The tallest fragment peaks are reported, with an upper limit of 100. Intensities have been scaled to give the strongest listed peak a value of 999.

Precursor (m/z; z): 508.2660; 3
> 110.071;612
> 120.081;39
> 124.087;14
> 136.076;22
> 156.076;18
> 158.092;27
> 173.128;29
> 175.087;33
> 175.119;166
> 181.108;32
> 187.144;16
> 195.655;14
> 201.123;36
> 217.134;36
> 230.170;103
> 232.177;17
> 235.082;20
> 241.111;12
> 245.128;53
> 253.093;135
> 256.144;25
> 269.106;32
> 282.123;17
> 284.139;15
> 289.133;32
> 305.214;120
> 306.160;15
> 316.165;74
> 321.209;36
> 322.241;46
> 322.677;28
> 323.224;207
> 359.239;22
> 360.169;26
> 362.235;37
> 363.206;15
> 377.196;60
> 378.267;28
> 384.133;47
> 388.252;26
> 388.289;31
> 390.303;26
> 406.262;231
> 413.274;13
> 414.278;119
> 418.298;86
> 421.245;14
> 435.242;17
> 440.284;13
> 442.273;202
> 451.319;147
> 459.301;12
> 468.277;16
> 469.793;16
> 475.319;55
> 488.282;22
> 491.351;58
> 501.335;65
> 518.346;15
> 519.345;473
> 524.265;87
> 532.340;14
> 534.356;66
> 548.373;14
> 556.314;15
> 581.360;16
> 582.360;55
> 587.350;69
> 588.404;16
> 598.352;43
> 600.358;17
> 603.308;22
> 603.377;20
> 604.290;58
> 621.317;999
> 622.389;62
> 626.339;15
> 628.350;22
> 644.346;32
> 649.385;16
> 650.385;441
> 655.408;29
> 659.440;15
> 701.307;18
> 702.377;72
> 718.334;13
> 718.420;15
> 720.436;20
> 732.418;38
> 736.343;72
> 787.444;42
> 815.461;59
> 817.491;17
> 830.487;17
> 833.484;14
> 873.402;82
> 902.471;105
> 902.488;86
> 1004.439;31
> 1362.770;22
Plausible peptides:
  (tmtpro)-TIMHDPFAMR	secure, 99%
Modifications: a TMTpro tag on the N-terminus | Theoretical neutral mass: 1521.7757 Da | Intensity explained: 63% | Taxon: Mus musculus | Observed mass: 1521.776 Da | Order not shown by the fragments: none
Peak assignments:
- 110.071: Imm-H
- 120.081: Imm-F
- 158.092: y1-NH3+
- 175.119: y1+
- 217.134: PF-CO internal
- 241.111: MH-CO internal
- 245.128: PF internal
- 253.093: HD internal
- 269.106: MH internal
- 289.133: y2-NH3+
- 305.214: whole tag
- 306.160: y2+
- 316.165: PFA internal
- 360.169: y3-NH3+
- 377.196: y3+
- 378.267: a1+
- 384.133: MHD internal
- 406.262: b1+
- 491.351: a2+
- 501.335: b2-H2O+
- 519.345: b2+
- 524.265: y4+
- 604.290: y5-NH3+
- 621.317: y5+
- 622.389: a3+
- 650.385: b3+
- 718.334: y6-H2O+
- 736.343: y6+
- 787.444: b4+
- 873.402: y7+
- 902.471: b5+
- 1004.439: y8+

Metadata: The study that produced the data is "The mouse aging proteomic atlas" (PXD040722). Material from Mus musculus was analysed. Sample conditions: strain: C57BL/6J; genotype: wild type; mixed in run: ages 6, 15, 24 and 30 months. Proteins were proteolysed with trypsin. For these measurements the instrument was Orbitrap Fusion Lumos.